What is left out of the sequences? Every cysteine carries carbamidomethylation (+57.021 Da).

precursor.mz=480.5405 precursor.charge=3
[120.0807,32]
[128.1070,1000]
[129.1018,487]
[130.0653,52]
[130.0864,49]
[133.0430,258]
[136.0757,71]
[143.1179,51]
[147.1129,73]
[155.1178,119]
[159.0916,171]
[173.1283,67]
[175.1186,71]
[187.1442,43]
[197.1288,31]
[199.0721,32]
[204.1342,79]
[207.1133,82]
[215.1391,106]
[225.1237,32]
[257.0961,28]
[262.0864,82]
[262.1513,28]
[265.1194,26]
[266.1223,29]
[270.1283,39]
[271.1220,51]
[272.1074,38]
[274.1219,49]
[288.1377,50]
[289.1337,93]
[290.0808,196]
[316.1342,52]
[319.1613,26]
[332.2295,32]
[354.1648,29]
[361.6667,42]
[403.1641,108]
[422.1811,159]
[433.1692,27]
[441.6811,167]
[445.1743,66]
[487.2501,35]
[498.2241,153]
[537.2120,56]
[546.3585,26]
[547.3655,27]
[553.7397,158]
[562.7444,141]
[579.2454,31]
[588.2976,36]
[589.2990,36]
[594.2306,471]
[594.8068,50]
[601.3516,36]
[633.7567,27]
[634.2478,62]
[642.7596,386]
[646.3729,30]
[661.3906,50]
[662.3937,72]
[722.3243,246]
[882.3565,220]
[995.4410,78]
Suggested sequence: [+42.0106]-LCELCKGDCSR, high
Chemical formula: C55H94N18O21S3; Theoretical neutral mass: 1438.6003 Da; Share of listed intensity explained: 66%; Order not shown by the fragments: none
Fragment matches:
ion	m/z
y1	175.1186
y2	262.1513
y3	422.1811
y4	537.2120
y5	594.2306
y6	722.3243
y6²⁺	361.6667
y7	882.3565
y7²⁺	441.6811
y8	995.4410
y8²⁺	498.2241
y9²⁺	562.7444
y10²⁺	642.7596
b2	316.1342
b3	445.1743
y7-NH3²⁺	433.1692
y9-H2O²⁺	553.7397
y10-H2O²⁺	633.7567
y10-NH3²⁺	634.2478
a1	128.1070
a2	288.1377
internal CE-CO	262.0864
internal LC	274.1219
internal CK	289.1337
internal CE	290.0808
internal CEL	403.1641
imm(C(cam))	133.0430

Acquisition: Species sampled: Dicentrarchus labrax. Sample conditions: material: blood serum. Digestion: trypsin. Measured on Orbitrap Exploris 480.